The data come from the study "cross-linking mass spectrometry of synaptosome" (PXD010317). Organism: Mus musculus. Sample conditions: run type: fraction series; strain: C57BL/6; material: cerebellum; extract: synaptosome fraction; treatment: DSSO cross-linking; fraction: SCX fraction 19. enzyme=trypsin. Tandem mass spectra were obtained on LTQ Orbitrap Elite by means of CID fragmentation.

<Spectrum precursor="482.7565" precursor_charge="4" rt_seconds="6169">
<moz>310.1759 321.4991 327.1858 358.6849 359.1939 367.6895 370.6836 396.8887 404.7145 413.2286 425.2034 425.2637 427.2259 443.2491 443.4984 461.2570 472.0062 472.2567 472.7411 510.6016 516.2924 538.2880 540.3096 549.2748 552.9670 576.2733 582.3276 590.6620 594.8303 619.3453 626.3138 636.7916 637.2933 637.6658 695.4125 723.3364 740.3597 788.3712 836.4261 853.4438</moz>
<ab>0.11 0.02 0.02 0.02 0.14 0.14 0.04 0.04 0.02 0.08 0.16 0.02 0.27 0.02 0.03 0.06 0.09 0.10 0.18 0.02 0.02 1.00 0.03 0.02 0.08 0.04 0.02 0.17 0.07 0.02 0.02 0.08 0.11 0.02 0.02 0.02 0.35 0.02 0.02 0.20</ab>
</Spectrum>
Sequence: [+43.0058]-DLKPENILLDDHGHIR
Assignment confidence: 0.75
Other possibilities: none
Measured neutral mass: 1926.997 Da
Assigned peaks: 538.2880 -> y9^2, 740.3597 -> b6, 427.2259 -> b7^2, 853.4438 -> b7, 472.7411 -> y8-H2O^2, 590.6620 -> y15^3, 425.2034 -> y7^2, 359.1939 -> y9^3, 367.6895 -> y6^2, 310.1759 -> y5^2, 552.9670 -> y14^3, 594.8303 -> y10^2, 370.6836 -> b6^2, 396.8887 -> y10^3, 540.3096 -> b9^2, 443.4984 -> y15^4 iso1, 443.2491 -> y15^4, 619.3453 -> y5, 358.6849 -> y6-H2O^2, 626.3138 -> b5, 723.3364 -> b6-NH3, 425.2637 -> y3, 321.4991 -> y8^3